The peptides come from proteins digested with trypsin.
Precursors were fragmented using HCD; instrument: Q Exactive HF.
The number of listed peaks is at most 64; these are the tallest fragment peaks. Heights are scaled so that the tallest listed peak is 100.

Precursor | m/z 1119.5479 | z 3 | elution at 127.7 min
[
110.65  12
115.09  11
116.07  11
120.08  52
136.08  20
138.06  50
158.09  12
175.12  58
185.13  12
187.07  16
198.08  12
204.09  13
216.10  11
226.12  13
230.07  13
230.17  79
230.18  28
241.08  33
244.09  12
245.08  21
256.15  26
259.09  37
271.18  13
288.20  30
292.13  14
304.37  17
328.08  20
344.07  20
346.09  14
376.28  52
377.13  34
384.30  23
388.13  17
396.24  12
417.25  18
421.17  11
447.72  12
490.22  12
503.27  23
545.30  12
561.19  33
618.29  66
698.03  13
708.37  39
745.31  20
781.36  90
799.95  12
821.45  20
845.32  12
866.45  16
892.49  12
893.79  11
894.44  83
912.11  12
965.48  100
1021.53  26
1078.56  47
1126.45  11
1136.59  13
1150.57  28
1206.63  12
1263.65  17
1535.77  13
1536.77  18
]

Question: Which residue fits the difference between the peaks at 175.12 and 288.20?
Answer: They sit 113.08 apart, and that matches leucine or isoleucine (L/I) (residue mass 113.08).

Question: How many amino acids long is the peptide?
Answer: 28 residues long.

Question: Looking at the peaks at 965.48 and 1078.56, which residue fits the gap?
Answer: The residue mass of leucine or isoleucine (L/I) is 113.08, which matches the gap of 113.08.

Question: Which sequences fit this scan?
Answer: (tmt)-TGDDYIAIGADEEELGSQIEEAIYQEIR
Conf.: secure, 99%
Runners-up: -

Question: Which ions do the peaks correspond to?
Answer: imm. Y 136.08; y_1-NH3 158.09; y_1 175.12; int. IA 185.13; int. AD 187.07; int. SQ 216.10; whole tag 230.17; int. EE-H2O 241.08; int. GAD 244.09; int. DE 245.08; int. EE 259.09; y_2-NH3 271.18; y_2 288.20; int. YQ 292.13; int. EEE 388.13; y_3 417.25; int. YQE 421.17; b_3 503.27; y_4 545.30; b_4 618.29; y_5 708.37; b_5 781.36; y_6 821.45; a_6 866.45; y_7 892.49; b_6 894.44; b_7 965.48; y_8 1021.53; b_8 1078.56; y_9 1150.57; b_10 1206.63; y_10 1263.65; y_13 1535.77; y_13+i 1536.77

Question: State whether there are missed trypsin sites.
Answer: Count: 0.

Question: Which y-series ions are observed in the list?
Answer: y1, y2, y3, y4, y5, y6, y7, y8, y9, y10 and y13.

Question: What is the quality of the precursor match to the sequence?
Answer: Error in ppm: +2.2 (calculated m/z 1119.5455).